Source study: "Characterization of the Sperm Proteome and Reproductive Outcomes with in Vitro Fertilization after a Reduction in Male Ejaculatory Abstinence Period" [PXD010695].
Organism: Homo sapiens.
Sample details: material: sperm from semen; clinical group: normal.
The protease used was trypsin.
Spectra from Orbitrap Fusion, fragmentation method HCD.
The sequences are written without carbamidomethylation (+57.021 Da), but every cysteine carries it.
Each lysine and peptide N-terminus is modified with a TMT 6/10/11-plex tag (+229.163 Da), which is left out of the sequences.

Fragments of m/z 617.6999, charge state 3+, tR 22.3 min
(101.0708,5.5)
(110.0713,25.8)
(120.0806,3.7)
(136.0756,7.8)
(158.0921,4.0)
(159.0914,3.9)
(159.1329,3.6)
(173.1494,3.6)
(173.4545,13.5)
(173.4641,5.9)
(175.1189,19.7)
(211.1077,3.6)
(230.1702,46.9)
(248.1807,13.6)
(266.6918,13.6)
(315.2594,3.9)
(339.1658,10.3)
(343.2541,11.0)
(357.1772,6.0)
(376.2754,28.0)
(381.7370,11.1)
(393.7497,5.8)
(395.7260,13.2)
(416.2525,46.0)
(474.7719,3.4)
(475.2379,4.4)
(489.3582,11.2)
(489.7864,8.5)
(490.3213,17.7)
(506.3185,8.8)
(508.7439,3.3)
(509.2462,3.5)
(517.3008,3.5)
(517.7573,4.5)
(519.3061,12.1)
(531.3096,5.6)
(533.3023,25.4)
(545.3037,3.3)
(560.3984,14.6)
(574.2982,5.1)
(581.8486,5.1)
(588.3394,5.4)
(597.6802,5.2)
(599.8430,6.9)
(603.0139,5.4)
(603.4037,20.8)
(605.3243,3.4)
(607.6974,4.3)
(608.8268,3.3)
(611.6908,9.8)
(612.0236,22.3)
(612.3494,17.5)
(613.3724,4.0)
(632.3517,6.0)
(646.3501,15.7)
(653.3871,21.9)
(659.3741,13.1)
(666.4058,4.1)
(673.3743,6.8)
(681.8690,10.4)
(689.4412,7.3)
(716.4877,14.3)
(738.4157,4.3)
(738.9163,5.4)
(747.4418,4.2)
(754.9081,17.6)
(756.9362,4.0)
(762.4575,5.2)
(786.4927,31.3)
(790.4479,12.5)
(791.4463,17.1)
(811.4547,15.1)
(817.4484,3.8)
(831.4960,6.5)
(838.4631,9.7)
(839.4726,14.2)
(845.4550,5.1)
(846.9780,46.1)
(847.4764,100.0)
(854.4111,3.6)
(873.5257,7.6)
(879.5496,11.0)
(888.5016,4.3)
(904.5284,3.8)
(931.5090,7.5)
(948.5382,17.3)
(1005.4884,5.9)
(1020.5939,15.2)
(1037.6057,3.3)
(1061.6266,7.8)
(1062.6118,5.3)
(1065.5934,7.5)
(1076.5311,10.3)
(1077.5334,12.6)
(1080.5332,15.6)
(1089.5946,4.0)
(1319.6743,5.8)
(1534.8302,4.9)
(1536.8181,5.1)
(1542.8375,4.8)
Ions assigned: cleaved tag = 230.1702; b3(2+) = 416.2525; y5 = 786.4927; y1 = 376.2754; b5(2+) = 533.3023; precursor-17(3+) = 612.0236; b7(2+) = 646.3501; y7 = 1020.5939; y3 = 560.3984; y2 = 489.3582; b8(2+) = 681.8690; precursor-18(3+) = 611.6908; b4(2+) = 489.7864; y6 = 873.5257; b5 = 1065.5934; y4 = 689.4412; b3 = 831.4960; y5(2+) = 393.7497; b9(2+) 13C = 738.9163; b9(2+) = 738.4157; imm. F = 120.0806; a5 = 1037.6057
Matches: {"EKDFSPEALK": 0.99}
Theoretical neutral mass: 1850.0758 Da; Matched intensity: 30%; Bonds covered: 7 of 9; Protein match: Eukaryotic translation initiation factor 3 subunit H (EIF3H, O15372); Location: 179-188